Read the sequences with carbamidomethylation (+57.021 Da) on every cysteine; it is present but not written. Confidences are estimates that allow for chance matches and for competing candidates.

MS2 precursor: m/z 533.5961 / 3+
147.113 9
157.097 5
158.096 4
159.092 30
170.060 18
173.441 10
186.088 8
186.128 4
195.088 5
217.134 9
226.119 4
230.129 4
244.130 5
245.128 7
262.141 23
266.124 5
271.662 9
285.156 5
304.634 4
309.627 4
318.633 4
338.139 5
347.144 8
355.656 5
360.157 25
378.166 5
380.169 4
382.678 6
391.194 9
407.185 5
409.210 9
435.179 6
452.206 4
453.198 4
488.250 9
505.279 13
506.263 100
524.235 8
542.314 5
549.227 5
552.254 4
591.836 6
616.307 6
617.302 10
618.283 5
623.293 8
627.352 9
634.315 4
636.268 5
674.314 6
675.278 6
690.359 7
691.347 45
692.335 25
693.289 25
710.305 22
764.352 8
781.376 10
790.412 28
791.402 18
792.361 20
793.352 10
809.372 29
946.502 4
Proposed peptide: WAGHNSGVVGQPFN(+0.98)K (confidence 0.98)
Theoretical neutral mass: 1597.7637 Da
Precursor error: +1.7 ppm
Share of listed intensity explained: 60%
Bond coverage: 9 of 14
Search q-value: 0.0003
From protein: Major outer membrane protein (HMPREF0397_1003, D5RCR8)
Taxon: Fusobacterium nucleatum
What each peak is:
y1: 147.11
int GV: 157.10
immonium W: 159.09
int GQ: 186.09
int GH: 195.09
int PF-28: 217.13
int QP: 226.12
a2: 230.13
y2-18: 244.13
int PF: 245.13
y2: 262.14
int AGH: 266.12
int VGQ: 285.16
b6-17^2: 318.63
b7-17^2: 347.14
b7^2: 355.66
int PFN(+0.98): 360.16
int AGHN: 380.17
y3: 409.21
b4: 452.21
y4-18: 488.25
y4: 506.26
b5-17: 549.23
y6-17: 674.31
y6: 691.35
b7: 710.31
a8: 781.38
y7: 790.41
b8: 809.37
y9: 946.50

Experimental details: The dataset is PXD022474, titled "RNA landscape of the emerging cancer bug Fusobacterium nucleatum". The sample comes from Fusobacterium nucleatum subsp. nucleatum ATCC 23726. Experimental condition: strain: ATCC 23726. enzyme=trypsin. Instrument: Orbitrap Fusion (fragmentation by HCD).